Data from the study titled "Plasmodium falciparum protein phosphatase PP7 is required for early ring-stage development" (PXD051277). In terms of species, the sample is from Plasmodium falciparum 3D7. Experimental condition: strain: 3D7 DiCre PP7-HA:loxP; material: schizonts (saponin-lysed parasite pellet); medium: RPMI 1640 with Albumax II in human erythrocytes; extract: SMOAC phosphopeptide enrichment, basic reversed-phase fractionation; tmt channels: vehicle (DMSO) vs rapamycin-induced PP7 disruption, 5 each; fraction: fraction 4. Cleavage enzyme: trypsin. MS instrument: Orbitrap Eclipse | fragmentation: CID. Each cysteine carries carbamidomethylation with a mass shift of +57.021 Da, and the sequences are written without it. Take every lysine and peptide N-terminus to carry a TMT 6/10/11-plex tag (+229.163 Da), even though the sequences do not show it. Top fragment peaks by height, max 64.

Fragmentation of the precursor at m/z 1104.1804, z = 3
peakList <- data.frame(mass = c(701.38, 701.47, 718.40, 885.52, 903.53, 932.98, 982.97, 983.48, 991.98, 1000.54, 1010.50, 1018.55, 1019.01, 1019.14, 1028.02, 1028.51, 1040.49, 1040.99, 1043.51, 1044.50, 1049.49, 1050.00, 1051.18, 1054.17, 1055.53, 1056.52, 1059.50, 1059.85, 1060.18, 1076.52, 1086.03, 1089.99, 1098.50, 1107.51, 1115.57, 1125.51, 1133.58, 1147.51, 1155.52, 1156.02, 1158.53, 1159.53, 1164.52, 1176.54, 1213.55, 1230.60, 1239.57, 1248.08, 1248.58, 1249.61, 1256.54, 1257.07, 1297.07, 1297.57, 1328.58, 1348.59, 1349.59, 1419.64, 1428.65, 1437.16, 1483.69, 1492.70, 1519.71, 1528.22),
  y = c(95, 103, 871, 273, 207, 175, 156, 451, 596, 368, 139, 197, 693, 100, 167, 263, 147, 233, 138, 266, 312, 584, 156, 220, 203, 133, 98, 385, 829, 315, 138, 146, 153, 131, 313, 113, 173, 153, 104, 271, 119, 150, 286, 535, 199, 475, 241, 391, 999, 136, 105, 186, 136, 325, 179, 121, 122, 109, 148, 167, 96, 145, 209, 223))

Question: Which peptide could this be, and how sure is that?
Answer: NKS[+79.9663]DDDDNYKGDDNNDNNNK
Confidence: 99%
Lower-ranked matches: none found

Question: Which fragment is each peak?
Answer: 701.38 [y4-17], 701.47 [b2], 718.40 [y4], 885.52 [b4-98], 932.98 [b10-98^2], 982.97 [y13-18^2], 991.98 [y13^2], 1000.54 [b5-98], 1019.01 [b12-98^2], 1040.49 [y14-18^2], 1040.99 [y14-17^2], 1043.51 [y7-18], 1044.50 [y7-17], 1049.49 [y14^2], 1050.00 [y14^2 isotope], 1076.52 [b13-98^2], 1115.57 [b6-98], 1125.51 [b13^2], 1155.52 [y16-18^2], 1156.02 [y16-17^2], 1158.53 [y8-18], 1159.53 [y8-17], 1164.52 [y16^2], 1176.54 [y8], 1213.55 [b6], 1230.60 [b7-98], 1248.08 [b16-98^2], 1248.58 [b16-98^2 isotope], 1256.54 [y18-98^2], 1297.07 [b16^2], 1297.57 [b16^2 isotope], 1328.58 [b7], 1348.59 [y10], 1349.59 [y10 isotope]

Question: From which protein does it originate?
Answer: Pre-mRNA-processing-splicing factor 8, putative (PF3D7_0405400, Q8I1X5), residues 886 to 905.

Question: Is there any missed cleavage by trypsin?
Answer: Yes, 2; the enzyme did not cut after K2 and K10.